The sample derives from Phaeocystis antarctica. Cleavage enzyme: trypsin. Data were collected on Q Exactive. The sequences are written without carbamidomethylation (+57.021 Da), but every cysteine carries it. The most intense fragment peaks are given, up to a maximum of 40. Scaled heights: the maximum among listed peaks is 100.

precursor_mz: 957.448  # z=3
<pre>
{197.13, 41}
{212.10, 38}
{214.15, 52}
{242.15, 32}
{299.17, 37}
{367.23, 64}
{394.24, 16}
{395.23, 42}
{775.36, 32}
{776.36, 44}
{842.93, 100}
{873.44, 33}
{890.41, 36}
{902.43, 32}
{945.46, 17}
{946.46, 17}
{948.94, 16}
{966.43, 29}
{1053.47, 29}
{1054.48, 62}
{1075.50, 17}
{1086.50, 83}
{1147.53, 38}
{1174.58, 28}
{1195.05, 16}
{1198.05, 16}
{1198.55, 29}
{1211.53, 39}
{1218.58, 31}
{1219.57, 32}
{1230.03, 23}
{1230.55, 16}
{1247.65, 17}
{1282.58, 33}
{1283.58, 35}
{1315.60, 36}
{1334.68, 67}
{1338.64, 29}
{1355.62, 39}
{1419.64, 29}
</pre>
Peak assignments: 214.15 a2+, 242.15 b2+, 299.17 b3+, 394.24 b4-H2O+, 395.23 b4-NH3+, 902.43 y8-CH4SO+, 966.43 y8+, 1053.47 y9+, 1086.50 y21++, 1147.53 y11-CH4SO+, 1198.05 y24-CH4SO++, 1198.55 y24-CH4SO++ M+1, 1211.53 y11+, 1230.03 y24++, 1282.58 y12+, 1283.58 y12+ M+1, 1355.62 y13-CH4SO+, 1419.64 y13+
Likeliest peptide: QLGLASEPNVGDNGVHASASPFEAM[Oxidation]AER, probability 0.90
PTMs: oxidation on M25
Theoretical neutral mass: 2869.3301 Da
Bonds covered: 9 of 27
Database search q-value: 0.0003
Source protein: Nucleoside-diphosphate kinase (PANT1444_LOCUS7140, A0A7S0EGH4)
Location: 122-149
Precursor neutral mass: 2869.322 Da
Residues the ladder does not order: Q1-L2, A5-E7, P8-V15, S18-A19, P21-R28